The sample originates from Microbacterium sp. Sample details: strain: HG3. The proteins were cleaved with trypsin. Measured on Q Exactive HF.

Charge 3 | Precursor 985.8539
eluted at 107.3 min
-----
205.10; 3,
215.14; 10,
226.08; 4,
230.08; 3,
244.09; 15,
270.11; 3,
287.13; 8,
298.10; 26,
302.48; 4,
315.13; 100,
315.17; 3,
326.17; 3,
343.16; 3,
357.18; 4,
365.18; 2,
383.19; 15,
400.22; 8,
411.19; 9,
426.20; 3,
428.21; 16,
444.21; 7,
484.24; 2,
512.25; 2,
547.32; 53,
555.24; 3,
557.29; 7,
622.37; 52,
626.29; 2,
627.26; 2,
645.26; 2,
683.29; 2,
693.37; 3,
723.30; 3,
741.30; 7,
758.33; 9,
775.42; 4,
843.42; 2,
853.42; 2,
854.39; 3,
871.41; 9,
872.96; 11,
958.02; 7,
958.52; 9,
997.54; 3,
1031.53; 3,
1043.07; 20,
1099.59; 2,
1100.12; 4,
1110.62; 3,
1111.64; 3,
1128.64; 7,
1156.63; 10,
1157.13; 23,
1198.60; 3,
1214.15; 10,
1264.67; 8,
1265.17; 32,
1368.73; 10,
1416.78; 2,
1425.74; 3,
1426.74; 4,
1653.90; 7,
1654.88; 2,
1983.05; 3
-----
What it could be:
  ANEITDGGLLGGLPVYPVREELDSALTR [probable]
Modified residues: none | Calculated monoisotopic mass: 2954.5349 Da | Precursor mass error: +1.7 ppm | Explained intensity: 67% | Cleavages seen: 10 of 27 | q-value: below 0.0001
Explained peaks:
IT internal: 215.14
NE-H2O internal: 226.08
DGG internal: 230.08
NE internal: 244.09
a3: 287.13
b3-NH3: 298.10
b3: 315.13
DGGL internal: 343.16
NEI internal: 357.18
a4: 400.22
b4-NH3: 411.19
b4: 428.21
y5: 547.32
b6-NH3: 627.26
b7-H2O: 683.29
y12²⁺: 693.37
b8-NH3: 741.30
b8: 758.33
a9: 843.42
b9-NH3: 854.39
b9: 871.41
y15²⁺: 872.96
y17²⁺: 958.02
y17²⁺+i: 958.52
y19²⁺: 1043.07
y22²⁺: 1156.63
y22²⁺+i: 1157.13
y23²⁺: 1214.15
y24²⁺: 1264.67
y12-NH3: 1368.73